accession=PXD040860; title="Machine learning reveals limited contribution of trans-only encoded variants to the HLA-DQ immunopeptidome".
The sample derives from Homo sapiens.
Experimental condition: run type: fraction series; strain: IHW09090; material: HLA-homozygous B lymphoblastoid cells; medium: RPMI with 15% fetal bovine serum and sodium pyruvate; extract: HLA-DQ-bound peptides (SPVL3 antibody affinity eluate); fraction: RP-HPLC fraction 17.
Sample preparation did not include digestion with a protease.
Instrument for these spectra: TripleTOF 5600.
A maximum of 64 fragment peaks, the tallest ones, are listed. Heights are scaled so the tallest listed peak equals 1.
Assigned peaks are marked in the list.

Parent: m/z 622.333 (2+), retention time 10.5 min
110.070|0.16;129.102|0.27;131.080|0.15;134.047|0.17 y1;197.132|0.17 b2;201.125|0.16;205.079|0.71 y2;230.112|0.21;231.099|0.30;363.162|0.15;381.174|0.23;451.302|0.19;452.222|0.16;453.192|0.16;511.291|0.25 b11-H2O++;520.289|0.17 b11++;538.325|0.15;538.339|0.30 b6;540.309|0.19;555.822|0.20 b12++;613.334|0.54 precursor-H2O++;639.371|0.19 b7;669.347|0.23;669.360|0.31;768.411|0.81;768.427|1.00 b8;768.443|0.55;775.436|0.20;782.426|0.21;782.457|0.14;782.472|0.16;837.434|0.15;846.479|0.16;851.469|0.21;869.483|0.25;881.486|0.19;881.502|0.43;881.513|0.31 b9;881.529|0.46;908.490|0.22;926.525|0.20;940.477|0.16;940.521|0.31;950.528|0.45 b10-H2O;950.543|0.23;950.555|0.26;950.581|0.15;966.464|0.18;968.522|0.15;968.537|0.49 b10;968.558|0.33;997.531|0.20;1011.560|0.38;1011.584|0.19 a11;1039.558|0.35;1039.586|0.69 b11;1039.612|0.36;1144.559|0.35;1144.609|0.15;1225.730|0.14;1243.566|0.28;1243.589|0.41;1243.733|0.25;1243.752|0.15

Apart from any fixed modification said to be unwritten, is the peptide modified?
No reportable modification.

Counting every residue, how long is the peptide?
Residues: 13.

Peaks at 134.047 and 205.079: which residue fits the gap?
Spacing 71.032 -> alanine (A), residue mass 71.037.

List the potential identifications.
VPKGGVTEISAAD - 0.99

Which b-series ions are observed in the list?
b2, b6, b7, b8, b9, b10, b11 and b12.

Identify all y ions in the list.
y1 and y2.